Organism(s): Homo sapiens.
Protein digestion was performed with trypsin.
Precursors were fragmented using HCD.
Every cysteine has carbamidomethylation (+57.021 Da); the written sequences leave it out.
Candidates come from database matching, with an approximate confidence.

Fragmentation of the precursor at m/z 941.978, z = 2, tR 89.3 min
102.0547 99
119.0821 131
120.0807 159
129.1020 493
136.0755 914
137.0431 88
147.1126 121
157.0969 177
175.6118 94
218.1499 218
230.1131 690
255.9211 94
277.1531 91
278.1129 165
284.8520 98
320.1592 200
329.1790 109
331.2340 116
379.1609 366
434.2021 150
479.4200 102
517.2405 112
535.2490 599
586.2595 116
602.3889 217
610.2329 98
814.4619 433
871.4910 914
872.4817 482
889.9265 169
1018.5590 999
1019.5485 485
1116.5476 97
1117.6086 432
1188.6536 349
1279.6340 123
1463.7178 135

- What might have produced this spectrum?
  #1 [+43.0058]-LYNTCAVFGPDGTLLAK - 0.90

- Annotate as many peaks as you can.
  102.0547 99 unknown
119.0821 131 unknown
120.0807 159 imm. F
129.1020 493 a1
136.0755 914 imm. Y
137.0431 88 unknown
147.1126 121 y1
157.0969 177 b1
175.6118 94 unknown
218.1499 218 y2
230.1131 690 unknown
255.9211 94 unknown
277.1531 91 unknown
278.1129 165 int(YN)
284.8520 98 unknown
320.1592 200 b2
329.1790 109 unknown
331.2340 116 y3
379.1609 366 int(YNT)
434.2021 150 b3
479.4200 102 unknown
517.2405 112 b4-H2O
535.2490 599 b4
586.2595 116 unknown
602.3889 217 y6
610.2329 98 unknown
814.4619 433 y8
871.4910 914 y9
872.4817 482 unknown
889.9265 169 unknown
1018.5590 999 y10
1019.5485 485 unknown
1116.5476 97 unknown
1117.6086 432 y11
1188.6536 349 y12
1279.6340 123 unknown
1463.7178 135 unknown

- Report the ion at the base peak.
  Assignment for m/z 1018.5590: y10, i.e. the last 10 residues (FGPDGTLLAK), charge 1+.

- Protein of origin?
  Omega-amidase NIT2 (NIT2, Q9NQR4), residues 93 to 109.